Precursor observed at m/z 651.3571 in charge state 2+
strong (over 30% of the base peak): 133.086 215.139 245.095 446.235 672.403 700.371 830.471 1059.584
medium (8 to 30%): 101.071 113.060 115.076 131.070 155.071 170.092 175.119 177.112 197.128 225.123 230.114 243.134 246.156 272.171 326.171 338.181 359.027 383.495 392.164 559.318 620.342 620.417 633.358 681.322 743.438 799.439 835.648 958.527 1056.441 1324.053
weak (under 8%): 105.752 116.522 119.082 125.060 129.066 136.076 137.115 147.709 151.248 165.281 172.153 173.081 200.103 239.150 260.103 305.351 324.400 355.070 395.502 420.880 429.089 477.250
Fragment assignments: 175.119: y1, 246.156: y2, 446.235: y4, 559.318: y5, 672.403: y6, 743.438: y7, 830.471: y8, 958.527: y9, 1059.584: y10, 243.134: b2, 225.123: b2-H2O, 326.171: b3-H2O, 215.139: a2, 230.114: TQ internal, 101.071: immonium Q
Assignment: Q(deam)ITQSALLAEAR (prob. 99%)
Calculated mass: 1300.6987 Da; Error: +0.7 ppm; Explained intensity: 45%; Cleavages seen: 9 of 11; Protein: DNA-dependent protein kinase catalytic subunit (PRKDC, P78527); Protein positions: 2951-2962; Neutral mass: 1300.700 Da; Order not fixed by the main ion series: Q1-I2, A9-E10

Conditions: Organism(s): Homo sapiens. Recorded for this sample: strain: Kit225; material: T-cells; silac mix: unstimulated (light), IL-2 5 min (medium), IL-15 5 min (heavy); method: triple SILAC, Q Exactive; extract: phosphotyrosine immunoprecipitation. Digested with trypsin. Spectra were acquired by HCD fragmentation.